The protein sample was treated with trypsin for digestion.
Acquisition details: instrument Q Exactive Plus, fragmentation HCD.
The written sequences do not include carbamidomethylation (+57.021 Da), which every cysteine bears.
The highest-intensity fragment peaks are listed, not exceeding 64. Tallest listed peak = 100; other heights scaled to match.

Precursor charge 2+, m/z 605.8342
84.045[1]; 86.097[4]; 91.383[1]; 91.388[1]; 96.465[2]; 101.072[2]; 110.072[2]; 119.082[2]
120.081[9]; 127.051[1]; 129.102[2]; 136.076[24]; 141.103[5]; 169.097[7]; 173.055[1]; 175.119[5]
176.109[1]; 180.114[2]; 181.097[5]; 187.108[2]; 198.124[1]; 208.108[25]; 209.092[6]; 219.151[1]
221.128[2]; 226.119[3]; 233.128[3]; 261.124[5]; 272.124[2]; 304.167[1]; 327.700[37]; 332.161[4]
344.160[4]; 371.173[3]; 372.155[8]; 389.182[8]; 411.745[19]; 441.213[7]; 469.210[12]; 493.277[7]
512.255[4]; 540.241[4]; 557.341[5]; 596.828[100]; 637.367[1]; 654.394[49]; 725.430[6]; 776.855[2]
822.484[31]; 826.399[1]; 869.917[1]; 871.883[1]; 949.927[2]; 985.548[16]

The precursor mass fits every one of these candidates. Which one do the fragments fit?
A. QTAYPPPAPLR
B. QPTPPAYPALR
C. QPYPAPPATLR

C - QPYPAPPATLR.

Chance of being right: 99%
Peak labels:
84.045  immonium Q-NH3
86.097  immonium L/I
101.072  a1
136.076  immonium Y
141.103  PA-CO internal
169.097  PA internal
175.119  y1
198.124  a2
208.108  b2-H2O
209.092  b2-NH3
226.119  b2
233.128  PY-CO internal
261.124  PY internal
327.700  y6++
332.161  YPA internal
371.173  b3-H2O
372.155  b3-NH3
389.182  b3
411.745  y8++
469.210  b4-NH3
493.277  y9++
540.241  b5-NH3
557.341  y5
596.828  precursor-H2O++
637.367  y6-NH3
654.394  y6
725.430  y7
822.484  y8
985.548  y9